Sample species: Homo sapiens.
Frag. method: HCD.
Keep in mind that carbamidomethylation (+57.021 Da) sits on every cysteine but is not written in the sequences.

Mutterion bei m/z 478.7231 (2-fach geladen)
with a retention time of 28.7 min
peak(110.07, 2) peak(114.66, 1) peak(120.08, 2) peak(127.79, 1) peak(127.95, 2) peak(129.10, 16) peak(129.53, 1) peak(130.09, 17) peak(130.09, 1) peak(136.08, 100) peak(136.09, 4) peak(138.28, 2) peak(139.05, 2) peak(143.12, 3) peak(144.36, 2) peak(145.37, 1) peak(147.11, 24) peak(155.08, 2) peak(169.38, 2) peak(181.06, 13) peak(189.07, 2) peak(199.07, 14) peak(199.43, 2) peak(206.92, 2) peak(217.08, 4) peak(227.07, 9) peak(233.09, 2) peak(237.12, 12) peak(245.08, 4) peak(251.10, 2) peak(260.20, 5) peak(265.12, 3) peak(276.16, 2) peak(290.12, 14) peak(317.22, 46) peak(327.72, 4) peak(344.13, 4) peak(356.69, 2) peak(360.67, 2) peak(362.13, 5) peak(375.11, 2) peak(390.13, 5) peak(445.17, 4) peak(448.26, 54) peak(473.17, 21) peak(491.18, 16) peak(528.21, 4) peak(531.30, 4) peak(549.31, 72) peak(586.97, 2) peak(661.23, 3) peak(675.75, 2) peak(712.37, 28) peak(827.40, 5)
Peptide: EDYTMGLK
Match confidence: near certain
Runners-up: none
Formula: C41H65N9O15S
Precursor error: -0.5 ppm
Matched intensity: 79%
Protein match: Spindle and kinetochore-associated protein 3 (SKA3, Q8IX90)
Residues: 234-241
Neutral mass: 955.432 Da
Order taken from the database: none
Assignments:
ion	m/z
y1 +K	147.11
y2 +L	260.20
y3 +G	317.22
y4 +M	448.26
y5 +T	549.31
y6 +Y	712.37
y6++	356.69
y7 +D	827.40
b2 +ED	245.08
y1-H2O	129.10
y1-NH3	130.09
y5-H2O	531.30
b2-H2O	227.07
b3-H2O	390.13
b4-H2O	491.18
a2	217.08
internal-MG	189.07
internal-TM	233.09
internal-YT-CO	237.12
internal-YT	265.12
internal-TMG	290.12
immonium Y	136.08